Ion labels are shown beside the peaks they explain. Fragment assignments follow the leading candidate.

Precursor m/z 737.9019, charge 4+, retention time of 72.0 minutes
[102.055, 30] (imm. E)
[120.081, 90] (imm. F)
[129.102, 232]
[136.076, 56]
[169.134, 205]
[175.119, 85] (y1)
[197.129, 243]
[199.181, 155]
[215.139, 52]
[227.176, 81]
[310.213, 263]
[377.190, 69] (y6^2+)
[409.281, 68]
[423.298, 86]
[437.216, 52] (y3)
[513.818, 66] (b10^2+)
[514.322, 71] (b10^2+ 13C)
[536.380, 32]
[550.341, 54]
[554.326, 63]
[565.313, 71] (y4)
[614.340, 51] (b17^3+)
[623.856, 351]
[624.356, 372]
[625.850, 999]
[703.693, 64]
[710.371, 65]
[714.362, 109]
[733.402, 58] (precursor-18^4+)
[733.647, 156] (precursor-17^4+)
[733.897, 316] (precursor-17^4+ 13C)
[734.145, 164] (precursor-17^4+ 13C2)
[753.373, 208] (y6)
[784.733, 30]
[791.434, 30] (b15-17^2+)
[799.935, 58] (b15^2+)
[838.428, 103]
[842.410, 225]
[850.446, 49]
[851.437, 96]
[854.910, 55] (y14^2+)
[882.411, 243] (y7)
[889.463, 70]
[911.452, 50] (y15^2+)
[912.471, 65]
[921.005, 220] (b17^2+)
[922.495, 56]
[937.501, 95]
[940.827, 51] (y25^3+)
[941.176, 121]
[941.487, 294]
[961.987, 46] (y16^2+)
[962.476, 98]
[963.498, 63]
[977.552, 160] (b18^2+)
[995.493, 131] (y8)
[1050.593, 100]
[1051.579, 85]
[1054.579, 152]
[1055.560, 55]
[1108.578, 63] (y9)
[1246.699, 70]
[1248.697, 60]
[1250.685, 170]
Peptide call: KGVITVKDGKTLNDELEIIEGMKFDR
Confidence: 0.90
Lower-ranked matches: -
Modified residues: none
Formula: C129H218N34O42S
Theoretical neutral mass: 2947.5689 Da
Mass error: +3.3 ppm
Cleavages seen: 12 of 25
Residues whose order the peaks leave open: G2-K10, N13-E15, L16-E17, G21-M22, F24-D25

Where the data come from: The analysed material came from Homo sapiens. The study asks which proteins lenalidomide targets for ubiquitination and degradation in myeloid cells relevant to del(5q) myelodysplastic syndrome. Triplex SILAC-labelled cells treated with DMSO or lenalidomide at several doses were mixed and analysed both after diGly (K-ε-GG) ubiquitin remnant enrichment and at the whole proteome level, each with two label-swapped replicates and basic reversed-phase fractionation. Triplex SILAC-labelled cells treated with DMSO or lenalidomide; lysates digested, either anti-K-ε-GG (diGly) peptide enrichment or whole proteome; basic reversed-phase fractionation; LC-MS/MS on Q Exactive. Protease for the digest: trypsin. Fragmentation type: HCD.